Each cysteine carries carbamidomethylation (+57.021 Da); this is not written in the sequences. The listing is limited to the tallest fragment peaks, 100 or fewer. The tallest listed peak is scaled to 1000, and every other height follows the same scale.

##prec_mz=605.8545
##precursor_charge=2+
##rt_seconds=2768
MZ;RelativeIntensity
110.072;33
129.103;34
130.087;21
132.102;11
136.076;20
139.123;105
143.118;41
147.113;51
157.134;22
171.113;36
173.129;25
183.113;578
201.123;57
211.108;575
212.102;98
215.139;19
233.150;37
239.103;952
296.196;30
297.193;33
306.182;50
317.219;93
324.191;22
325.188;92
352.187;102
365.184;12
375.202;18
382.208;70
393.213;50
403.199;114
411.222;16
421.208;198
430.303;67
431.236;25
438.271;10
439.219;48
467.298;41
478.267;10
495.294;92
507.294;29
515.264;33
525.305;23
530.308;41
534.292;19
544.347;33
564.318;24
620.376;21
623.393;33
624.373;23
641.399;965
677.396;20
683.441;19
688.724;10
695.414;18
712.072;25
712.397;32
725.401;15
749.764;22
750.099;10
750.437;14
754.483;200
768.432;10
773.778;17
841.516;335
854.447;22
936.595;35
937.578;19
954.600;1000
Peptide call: [+42.0106]-VDLSLPNIGIK, 0.99
PTMs: acetylation on the N-terminus
Explained intensity: 73%
Cleavages seen: 8 of 10
Source protein: Mevalonate kinase (MVK, Q03426)
Position in protein: 49-59
Precursor neutral mass: 1209.694 Da
Order not fixed by the main ion series: V1-D2, G9-I10
Annotated peaks: 129.103 [y1-H2O], 130.087 [y1-NH3], 143.118 [int. IG-CO], 147.113 [y1], 171.113 [int. IG], 173.129 [int. LS-CO], 183.113 [int. LS-H2O], 201.123 [int. LS], 212.102 [int. PN], 239.103 [b2-H2O], 317.219 [y3], 325.188 [int. LPN], 352.187 [b3-H2O], 382.208 [int. PNIG], 430.303 [y4], 438.271 [int. LPNI], 439.219 [b4-H2O], 495.294 [int. PNIGI], 544.347 [y5], 624.373 [y6-NH3], 641.399 [y6], 754.483 [y7], 841.516 [y8], 936.595 [y9-H2O], 937.578 [y9-NH3], 954.600 [y9]

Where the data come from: Sample: Homo sapiens. Protease used: trypsin. Fragmentation method: HCD.